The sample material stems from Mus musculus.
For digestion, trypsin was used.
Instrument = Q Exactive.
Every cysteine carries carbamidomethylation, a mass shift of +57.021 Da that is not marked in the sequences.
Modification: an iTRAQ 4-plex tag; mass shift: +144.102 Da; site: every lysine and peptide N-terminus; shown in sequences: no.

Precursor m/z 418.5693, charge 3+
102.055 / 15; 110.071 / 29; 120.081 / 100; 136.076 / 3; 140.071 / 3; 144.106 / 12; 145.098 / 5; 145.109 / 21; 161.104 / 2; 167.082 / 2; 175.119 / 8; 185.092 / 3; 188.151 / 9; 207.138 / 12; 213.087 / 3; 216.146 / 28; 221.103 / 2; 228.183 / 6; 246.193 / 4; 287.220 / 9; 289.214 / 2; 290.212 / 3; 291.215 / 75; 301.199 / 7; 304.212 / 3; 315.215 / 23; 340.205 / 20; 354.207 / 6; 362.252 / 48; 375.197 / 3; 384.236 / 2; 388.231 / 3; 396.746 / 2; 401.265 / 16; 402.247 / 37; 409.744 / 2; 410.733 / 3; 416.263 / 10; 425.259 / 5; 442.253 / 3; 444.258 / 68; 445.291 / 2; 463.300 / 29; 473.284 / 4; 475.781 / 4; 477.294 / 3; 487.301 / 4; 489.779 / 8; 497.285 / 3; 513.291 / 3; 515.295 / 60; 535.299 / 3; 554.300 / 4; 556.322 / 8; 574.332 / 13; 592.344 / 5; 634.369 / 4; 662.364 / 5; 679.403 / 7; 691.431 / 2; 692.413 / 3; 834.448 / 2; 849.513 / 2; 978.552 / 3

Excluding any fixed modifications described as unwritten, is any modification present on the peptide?
No modifications to list.

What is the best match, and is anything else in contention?
1. AVEAFETAK, 0.99

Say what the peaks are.
120.081 = imm(F), 291.215 = y1+, 444.258 = b3+, 515.295 = b4+, 362.252 = y2+, 463.300 = y3+, 216.146 = b1+, 315.215 = b2+, 145.109 = whole tag, 102.055 = imm(E), 574.332 = y4-H2O+, 416.263 = a3+, 287.220 = a2+, 188.151 = a1+, 592.344 = y4+, 662.364 = b5+, 487.301 = a4+, 634.369 = a5+, 497.285 = b4-H2O+, 445.291 = y3-H2O+

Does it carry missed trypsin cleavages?
No.

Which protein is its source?
Sorbitol dehydrogenase (Sord, Q64442), residues 331 to 339.

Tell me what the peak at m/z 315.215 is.
The signal at m/z 315.215 is annotated b2+: the first 2 residues (AV), charge 1+.

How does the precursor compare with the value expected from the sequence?
From the calculated m/z, 418.5708, an error of -3.7 ppm follows.